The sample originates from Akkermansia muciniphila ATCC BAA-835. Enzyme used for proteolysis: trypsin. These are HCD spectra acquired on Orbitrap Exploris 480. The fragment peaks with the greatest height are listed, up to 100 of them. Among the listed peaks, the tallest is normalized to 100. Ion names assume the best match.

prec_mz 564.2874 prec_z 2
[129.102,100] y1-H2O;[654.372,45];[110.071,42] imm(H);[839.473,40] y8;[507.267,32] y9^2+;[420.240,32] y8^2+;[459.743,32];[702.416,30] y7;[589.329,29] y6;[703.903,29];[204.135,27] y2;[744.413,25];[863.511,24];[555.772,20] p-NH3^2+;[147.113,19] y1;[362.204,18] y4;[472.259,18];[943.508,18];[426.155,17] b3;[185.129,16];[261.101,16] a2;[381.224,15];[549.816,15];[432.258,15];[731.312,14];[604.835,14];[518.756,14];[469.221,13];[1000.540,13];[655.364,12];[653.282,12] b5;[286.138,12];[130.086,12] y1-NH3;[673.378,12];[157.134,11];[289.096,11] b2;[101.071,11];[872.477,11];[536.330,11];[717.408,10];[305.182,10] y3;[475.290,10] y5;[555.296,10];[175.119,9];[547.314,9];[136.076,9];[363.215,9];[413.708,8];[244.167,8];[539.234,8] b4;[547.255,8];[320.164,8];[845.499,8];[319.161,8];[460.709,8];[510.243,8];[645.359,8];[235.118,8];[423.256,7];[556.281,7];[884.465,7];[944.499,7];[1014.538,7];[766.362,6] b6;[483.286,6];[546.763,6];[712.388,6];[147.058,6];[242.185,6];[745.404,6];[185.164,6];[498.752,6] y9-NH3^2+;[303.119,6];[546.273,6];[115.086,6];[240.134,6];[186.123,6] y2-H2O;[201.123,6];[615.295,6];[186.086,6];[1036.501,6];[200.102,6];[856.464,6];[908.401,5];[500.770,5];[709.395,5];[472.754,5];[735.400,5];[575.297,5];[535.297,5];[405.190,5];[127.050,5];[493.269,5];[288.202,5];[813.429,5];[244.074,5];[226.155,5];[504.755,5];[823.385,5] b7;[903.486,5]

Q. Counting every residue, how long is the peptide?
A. The peptide has 10 residues.

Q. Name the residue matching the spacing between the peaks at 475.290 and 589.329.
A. The gap equals 114.039 and corresponds to asparagine (N), which has a residue mass of 114.043.

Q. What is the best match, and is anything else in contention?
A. NC(pam)HINIGTGK (strong, 90%)

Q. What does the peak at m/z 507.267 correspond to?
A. m/z 507.267 = y9^2+; the last 9 residues (CHINIGTGK), charge 2+.

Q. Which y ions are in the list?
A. y1, y2, y3, y4, y5, y6, y7, y8 and y9.